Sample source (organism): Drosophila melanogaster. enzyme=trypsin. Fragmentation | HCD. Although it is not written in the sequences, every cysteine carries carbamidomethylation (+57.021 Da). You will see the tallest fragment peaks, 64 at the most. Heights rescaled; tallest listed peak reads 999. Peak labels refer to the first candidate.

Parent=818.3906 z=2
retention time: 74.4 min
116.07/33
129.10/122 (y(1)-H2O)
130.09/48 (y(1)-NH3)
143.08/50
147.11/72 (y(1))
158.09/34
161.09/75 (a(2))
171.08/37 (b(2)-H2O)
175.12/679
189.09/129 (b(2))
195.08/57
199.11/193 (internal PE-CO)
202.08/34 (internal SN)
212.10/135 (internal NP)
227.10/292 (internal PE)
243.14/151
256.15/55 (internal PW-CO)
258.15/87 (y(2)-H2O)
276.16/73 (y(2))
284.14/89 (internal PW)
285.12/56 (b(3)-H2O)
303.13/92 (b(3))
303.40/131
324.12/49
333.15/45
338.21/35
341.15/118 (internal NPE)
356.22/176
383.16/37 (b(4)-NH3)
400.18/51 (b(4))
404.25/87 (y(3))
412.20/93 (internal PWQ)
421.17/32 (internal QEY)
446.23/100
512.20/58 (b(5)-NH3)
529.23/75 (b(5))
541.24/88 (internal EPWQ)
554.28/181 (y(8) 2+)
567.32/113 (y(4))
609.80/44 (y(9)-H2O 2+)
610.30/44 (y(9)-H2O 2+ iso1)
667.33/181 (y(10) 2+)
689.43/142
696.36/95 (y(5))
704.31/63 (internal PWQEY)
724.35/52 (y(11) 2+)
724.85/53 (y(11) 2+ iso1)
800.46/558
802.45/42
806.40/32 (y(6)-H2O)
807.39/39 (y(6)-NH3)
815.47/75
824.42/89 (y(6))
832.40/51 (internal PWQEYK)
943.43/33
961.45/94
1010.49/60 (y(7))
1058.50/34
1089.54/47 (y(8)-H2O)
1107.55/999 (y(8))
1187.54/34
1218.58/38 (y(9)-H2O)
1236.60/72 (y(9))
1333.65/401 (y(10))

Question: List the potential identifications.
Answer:
1. TSNPEPWQEYKEK, 99%

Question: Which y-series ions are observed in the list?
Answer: y1, y2, y3, y4, y5, y6, y7, y8, y9, y10 and y11.

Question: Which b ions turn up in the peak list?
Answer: b2, b3, b4 and b5.